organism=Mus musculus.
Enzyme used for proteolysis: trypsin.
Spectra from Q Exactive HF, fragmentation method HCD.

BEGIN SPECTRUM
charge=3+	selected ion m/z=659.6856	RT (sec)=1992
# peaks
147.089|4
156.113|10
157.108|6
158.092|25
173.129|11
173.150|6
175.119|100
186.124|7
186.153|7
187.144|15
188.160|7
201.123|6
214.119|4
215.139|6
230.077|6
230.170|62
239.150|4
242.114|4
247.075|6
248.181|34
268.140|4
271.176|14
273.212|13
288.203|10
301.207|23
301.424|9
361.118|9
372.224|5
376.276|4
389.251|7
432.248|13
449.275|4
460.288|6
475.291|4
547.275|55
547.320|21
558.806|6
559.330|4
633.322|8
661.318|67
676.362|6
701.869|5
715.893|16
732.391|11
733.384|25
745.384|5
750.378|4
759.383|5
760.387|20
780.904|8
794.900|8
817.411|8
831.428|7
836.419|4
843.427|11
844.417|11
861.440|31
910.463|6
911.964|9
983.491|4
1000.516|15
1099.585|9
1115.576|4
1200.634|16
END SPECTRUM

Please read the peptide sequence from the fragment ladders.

The precursor ion (m/z 659.6856, charge 3+) has a neutral mass of 1976.035 Da.

The y series is read from the C-terminus and starts from water plus a proton (19.018):
y1 175.119: +156.101 = R
y2 288.203: +113.084 = L/I
y3 389.251: +101.048 = T
y4 460.288: +71.037 = A
y5 547.320: +87.032 = S
y6 676.362: +129.042 = E
y7 733.384: +57.022 = G
Delta (MH+ - last y): 1243.66 = an open gap

For the b series, read from the N-terminus and start from a proton (1.007):
b1 301.207: +300.200 = A with the terminal +229.16
b2 432.248: +131.041 = M
b3 547.275: +115.027 = D
b4 661.318: +114.043 = N
b5 760.387: +99.069 = V
b6 861.440: +101.053 = T

From b 861.440, y 733.384 and the neutral mass: 383.23 = an open gap

Combined: (+229.16)-AMDNVT[383.23 Da]GESATLR. These steps give only the mass of each gap. L = Leu or Ile.

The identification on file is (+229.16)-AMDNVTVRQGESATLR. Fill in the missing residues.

VRQ weighs 383.228, for the gap of 383.23.
The peptide's calculated mass is 1976.031 Da.

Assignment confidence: confident
Explained peaks: y1+ 175.119, y2+ 288.203, y3+ 389.251, y4+ 460.288, y5+ 547.320, y6+ 676.362, y7+ 733.384, y13++ 715.893, b1+ 301.207, b2+ 432.248, b3+ 547.275, b4+ 661.318, b5+ 760.387, b6+ 861.440, b8++ 558.806, b12++ 759.383, b13++ 794.900, y1-H2O+ 157.108, y1-NH3+ 158.092, y2-NH3+ 271.176, y3-NH3+ 372.224, y3-H2O++ 186.124, y9-NH3+ 1000.516, y11-NH3+ 1200.634, b6-H2O+ 843.427, b8-NH3+ 1099.585, b12-H2O++ 750.378, b14-H2O++ 836.419, a1+ 273.212, a4+ 633.322, a5+ 732.391, int VT-CO 173.129, int TL-CO 187.144, int VT 201.123, int NV 214.119, int TL 215.139, int DN 230.077, int MD 247.075, int MDN 361.118, cleaved tag 230.170